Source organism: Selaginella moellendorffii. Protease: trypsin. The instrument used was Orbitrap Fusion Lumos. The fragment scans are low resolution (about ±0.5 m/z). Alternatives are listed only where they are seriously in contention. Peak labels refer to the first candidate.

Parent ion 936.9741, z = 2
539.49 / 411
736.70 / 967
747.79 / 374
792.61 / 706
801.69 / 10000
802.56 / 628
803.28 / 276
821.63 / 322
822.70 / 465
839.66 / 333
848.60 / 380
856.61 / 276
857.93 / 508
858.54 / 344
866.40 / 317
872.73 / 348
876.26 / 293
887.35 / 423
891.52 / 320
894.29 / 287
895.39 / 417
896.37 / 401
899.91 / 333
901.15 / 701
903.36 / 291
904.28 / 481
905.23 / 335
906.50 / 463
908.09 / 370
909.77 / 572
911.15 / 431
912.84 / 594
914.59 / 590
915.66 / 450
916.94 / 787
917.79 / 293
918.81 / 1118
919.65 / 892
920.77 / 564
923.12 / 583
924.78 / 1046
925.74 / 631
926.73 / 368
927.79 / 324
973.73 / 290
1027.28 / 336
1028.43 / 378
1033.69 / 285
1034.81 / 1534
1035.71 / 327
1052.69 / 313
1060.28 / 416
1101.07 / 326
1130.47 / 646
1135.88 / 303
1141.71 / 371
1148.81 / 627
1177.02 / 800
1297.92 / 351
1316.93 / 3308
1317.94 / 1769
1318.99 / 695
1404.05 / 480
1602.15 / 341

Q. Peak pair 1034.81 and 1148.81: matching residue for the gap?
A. For a gap of 114.00, the match is asparagine (N), with residue mass 114.04.

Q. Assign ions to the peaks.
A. 1034.81 y10+ | 1148.81 y11+ | 1316.93 y13+ | 1404.05 y14+ | 1602.15 y16+ | 801.69 y16++ | 839.66 b9+ | 1297.92 b13+ | 539.49 b6-H2O+ | 821.63 b9-H2O+ | 918.81 b10-H2O+ | 1033.69 b11-H2O+ | 1035.71 y10+ M+1 | 1317.94 y13+ M+1

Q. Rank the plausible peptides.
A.
1. GTIPTSPANPDFVDGVASK, probability 0.99